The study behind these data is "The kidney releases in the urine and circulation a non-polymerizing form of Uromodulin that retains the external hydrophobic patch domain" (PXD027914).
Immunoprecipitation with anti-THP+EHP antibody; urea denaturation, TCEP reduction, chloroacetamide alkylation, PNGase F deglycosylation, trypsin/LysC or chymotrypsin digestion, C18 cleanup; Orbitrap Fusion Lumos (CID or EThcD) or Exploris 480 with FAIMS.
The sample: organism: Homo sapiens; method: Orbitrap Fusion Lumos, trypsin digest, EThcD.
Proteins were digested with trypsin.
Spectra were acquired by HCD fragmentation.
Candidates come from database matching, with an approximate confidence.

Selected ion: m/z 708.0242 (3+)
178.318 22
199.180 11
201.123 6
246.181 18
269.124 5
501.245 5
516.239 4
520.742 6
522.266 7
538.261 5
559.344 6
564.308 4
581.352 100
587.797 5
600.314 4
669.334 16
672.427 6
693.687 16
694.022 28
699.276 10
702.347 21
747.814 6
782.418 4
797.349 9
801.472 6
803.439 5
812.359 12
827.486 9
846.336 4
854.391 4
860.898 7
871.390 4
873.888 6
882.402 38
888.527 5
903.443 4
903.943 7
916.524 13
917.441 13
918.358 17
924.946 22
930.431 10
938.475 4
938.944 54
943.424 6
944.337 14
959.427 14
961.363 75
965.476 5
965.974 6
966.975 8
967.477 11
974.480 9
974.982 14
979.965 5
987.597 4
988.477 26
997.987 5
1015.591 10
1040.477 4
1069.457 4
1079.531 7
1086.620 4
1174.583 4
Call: [+43.0058]-WSDREEDFRTEVLGLVK (35%); alternatively something unlisted (65%)
Precursor neutral mass: 2121.051 Da
Assignments:
178.318 22 none
199.180 11 none
201.123 6 none
246.181 18 y2
269.124 5 none
501.245 5 none
516.239 4 none
520.742 6 none
522.266 7 none
538.261 5 none
559.344 6 none
564.308 4 y14+++
581.352 100 y10++
587.797 5 none
600.314 4 none
669.334 16 none
672.427 6 none
693.687 16 none
694.022 28 none
699.276 10 none
702.347 21 p-NH3+++
747.814 6 b11++
782.418 4 none
797.349 9 b12++
801.472 6 none
803.439 5 none
812.359 12 none
827.486 9 none
846.336 4 b6
854.391 4 none
860.898 7 none
871.390 4 none
873.888 6 b14-NH3++
882.402 38 b14++
888.527 5 none
903.443 4 none
903.943 7 none
916.524 13 none
917.441 13 none
918.358 17 none
924.946 22 none
930.431 10 b15-NH3++
938.475 4 y16-NH3++
938.944 54 b15++
943.424 6 none
944.337 14 b7-NH3
959.427 14 none
961.363 75 b7
965.476 5 none
965.974 6 none
966.975 8 none
967.477 11 none
974.480 9 none
974.982 14 none
979.965 5 b16-NH3++
987.597 4 none
988.477 26 b16++
997.987 5 none
1015.591 10 none
1040.477 4 none
1069.457 4 none
1079.531 7 none
1086.620 4 none
1174.583 4 none